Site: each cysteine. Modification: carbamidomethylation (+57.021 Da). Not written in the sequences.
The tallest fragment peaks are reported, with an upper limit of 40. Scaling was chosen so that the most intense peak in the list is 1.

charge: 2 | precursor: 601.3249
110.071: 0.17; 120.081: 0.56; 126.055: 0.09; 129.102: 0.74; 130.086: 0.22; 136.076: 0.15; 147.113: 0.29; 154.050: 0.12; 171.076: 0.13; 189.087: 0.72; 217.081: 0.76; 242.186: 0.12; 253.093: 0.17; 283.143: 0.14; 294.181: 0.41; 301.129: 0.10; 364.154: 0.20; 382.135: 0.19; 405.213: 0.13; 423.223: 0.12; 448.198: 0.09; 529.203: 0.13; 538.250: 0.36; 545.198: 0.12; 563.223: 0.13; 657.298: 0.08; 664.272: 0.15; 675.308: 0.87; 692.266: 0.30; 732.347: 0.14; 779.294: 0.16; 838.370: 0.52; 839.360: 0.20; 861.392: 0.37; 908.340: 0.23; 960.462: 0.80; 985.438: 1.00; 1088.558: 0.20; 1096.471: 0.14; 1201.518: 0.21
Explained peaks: b2+ 242.186; y6+ 732.347; y7+ 861.392; y8+ 960.462; y9+ 1088.558
Interpretation: LKVEELEGER [90%]
Modifications: none
Molecular formula: C51H88N14O19
Error: +0.2 ppm
Matched intensity: 14%
Bond coverage: 4 of 9
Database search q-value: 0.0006
Observed mass: 1200.635 Da

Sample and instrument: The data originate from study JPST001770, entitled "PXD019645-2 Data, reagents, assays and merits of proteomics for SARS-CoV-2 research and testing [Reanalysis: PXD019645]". Protease: trypsin. MS instrument: Orbitrap Fusion Lumos.